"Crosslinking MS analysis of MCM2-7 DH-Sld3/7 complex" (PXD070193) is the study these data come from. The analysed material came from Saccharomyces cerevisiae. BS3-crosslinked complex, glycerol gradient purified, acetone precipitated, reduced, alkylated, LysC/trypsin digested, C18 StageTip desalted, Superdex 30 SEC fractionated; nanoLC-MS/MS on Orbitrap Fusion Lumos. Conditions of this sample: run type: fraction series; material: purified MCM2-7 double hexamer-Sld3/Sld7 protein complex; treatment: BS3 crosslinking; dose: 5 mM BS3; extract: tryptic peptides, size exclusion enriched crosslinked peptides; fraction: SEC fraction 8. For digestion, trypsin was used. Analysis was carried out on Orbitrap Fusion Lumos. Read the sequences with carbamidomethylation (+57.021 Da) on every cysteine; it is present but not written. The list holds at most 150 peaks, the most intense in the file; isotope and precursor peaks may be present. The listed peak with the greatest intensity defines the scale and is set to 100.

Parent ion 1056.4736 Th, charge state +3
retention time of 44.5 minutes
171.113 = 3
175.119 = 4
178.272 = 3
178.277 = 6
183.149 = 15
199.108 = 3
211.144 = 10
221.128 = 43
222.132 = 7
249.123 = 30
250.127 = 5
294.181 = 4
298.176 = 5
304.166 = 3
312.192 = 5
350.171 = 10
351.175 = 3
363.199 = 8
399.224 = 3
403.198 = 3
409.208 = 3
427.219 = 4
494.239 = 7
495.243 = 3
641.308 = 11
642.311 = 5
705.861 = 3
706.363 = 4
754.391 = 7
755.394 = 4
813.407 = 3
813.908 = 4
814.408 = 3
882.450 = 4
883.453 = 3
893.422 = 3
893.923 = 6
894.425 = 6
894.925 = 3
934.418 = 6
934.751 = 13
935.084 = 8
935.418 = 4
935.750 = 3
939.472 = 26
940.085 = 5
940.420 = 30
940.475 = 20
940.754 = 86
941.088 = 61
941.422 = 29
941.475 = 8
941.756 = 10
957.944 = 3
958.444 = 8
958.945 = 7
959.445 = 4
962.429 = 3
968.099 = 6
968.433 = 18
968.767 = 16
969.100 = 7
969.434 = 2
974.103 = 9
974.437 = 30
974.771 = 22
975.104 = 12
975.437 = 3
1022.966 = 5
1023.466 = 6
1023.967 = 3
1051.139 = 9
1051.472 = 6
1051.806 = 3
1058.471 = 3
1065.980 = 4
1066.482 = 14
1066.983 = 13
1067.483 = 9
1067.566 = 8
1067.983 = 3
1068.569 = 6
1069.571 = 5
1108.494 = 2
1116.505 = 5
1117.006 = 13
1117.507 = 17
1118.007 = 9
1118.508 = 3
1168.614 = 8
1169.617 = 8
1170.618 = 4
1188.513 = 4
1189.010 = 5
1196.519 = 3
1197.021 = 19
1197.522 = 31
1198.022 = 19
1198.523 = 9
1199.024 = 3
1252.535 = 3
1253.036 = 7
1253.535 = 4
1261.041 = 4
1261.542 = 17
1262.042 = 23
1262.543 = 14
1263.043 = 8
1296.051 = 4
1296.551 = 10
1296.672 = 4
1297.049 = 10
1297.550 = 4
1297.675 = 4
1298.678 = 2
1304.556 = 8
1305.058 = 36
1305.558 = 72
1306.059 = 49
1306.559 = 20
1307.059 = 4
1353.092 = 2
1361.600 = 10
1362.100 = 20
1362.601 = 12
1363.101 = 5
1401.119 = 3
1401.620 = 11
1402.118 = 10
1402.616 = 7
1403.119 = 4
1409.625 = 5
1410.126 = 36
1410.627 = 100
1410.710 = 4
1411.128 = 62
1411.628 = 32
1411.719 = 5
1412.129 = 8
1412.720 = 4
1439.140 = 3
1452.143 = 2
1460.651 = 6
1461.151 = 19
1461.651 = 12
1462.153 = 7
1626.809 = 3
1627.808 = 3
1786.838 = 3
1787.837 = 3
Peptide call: TFTPLSECTSEECSQNQTKGQLFMSTR
Assignment confidence: almost certain
Precursor error: -0.5 ppm | Matched intensity: 26% | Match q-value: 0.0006 | Source protein: DNA replication licensing factor MCM7 (MCM7, P38132) | Residues: 277-303 | Species: Saccharomyces cerevisiae | Neutral mass: 3166.399 Da
Marked peaks:
m/z 175.119: y1
m/z 221.128: a2
m/z 222.132: a2 isotope
m/z 249.123: b2
m/z 250.127: b2 isotope
m/z 294.181: int(TPL-H2O)
m/z 298.176: int(PLS)
m/z 312.192: int(TPL)
m/z 350.171: b3
m/z 351.175: b3 isotope
m/z 363.199: y3
m/z 399.224: int(TPLS)
m/z 427.219: int(PLSE)
m/z 494.239: y4
m/z 495.243: y4 isotope
m/z 641.308: y5
m/z 642.311: y5 isotope
m/z 705.861: y12++
m/z 706.363: y12++ isotope
m/z 754.391: y6
m/z 755.394: y6 isotope
m/z 813.407: y14++
m/z 813.908: y14++ isotope
m/z 814.408: y14++ 2nd isotope
m/z 882.450: y7
m/z 883.453: y7 isotope
m/z 893.422: y15++
m/z 893.923: y15++ isotope
m/z 894.425: y15++ 2nd isotope
m/z 894.925: y15++ 3rd isotope
m/z 939.472: y8
m/z 940.085: y24+++
m/z 940.475: y8 isotope
m/z 957.944: y16++
m/z 1065.980: y18++
m/z 1067.566: y9
m/z 1068.569: y9 isotope
m/z 1069.571: y9 2nd isotope
m/z 1116.505: y19++
m/z 1117.006: y19++ isotope
m/z 1117.507: y19++ 2nd isotope
m/z 1118.007: y19++ 3rd isotope
m/z 1168.614: y10
m/z 1169.617: y10 isotope
m/z 1170.618: y10 2nd isotope
m/z 1196.519: y20++
m/z 1252.535: y21-NH3++
m/z 1253.036: y21-NH3++ isotope
m/z 1253.535: y21-NH3++ 2nd isotope
m/z 1261.041: y21++
m/z 1296.051: y22-NH3++
m/z 1296.551: y22-NH3++ isotope
m/z 1296.672: y11
m/z 1297.049: y22-NH3++ 2nd isotope
m/z 1297.550: y22-NH3++ 3rd isotope
m/z 1297.675: y11 isotope
m/z 1298.678: y11 2nd isotope
m/z 1304.556: y22++
m/z 1401.119: y24-NH3++
m/z 1409.625: y24++
m/z 1410.710: y12
m/z 1411.719: y12 isotope
m/z 1412.720: y12 2nd isotope